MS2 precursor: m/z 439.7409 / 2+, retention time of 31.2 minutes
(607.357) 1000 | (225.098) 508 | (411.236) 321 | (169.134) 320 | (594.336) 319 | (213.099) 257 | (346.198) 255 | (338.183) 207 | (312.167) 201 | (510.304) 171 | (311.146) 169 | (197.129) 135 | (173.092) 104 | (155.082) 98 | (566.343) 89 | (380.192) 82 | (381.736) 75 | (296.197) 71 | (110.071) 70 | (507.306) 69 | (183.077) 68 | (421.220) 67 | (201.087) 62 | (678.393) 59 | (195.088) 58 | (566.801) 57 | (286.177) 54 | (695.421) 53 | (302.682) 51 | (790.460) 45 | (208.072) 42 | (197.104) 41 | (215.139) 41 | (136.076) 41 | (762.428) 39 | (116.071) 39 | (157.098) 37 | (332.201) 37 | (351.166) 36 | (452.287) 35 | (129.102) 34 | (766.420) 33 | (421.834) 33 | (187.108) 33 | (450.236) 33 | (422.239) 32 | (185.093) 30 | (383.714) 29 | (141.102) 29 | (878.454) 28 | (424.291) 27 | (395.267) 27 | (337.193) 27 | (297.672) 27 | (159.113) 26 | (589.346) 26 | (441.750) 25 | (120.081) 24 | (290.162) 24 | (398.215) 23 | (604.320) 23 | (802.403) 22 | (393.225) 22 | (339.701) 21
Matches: {"EAAPVVVGH": "99%"}
Mods: none
Elemental formula: C39H63N11O12
Calculated mass: 877.4658 Da
Error: +1.7 ppm
Explained intensity: 43%
Cleavages seen: 6 of 8
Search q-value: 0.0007
Observed mass: 877.467 Da
Order taken from the database: E1-A2, G8-H9
Fragment matches:
* 213.099 = y2
* 312.167 = y3
* 411.236 = y4
* 510.304 = y5
* 607.357 = y6
* 678.393 = y7
* 339.701 = y7 2+
* 201.087 = b2
* 195.088 = y2-H2O
* 393.225 = y4-H2O
* 183.077 = b2-H2O
* 351.166 = b4-H2O
* 450.236 = b5-H2O
* 173.092 = a2
* 296.197 = int. PVV
* 395.267 = int. PVVV
* 452.287 = int. PVVVG
* 110.071 = H immonium

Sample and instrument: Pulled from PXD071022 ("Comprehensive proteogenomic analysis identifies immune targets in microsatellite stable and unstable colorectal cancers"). The sample material stems from Homo sapiens. Conditions of this sample: material: primary tumor tissue (colon); clinical group: colorectal adenocarcinoma; extract: HLA class I peptides (W6/32 immunoprecipitation). There was no protease digestion in this experiment. MS used: Orbitrap Ascend.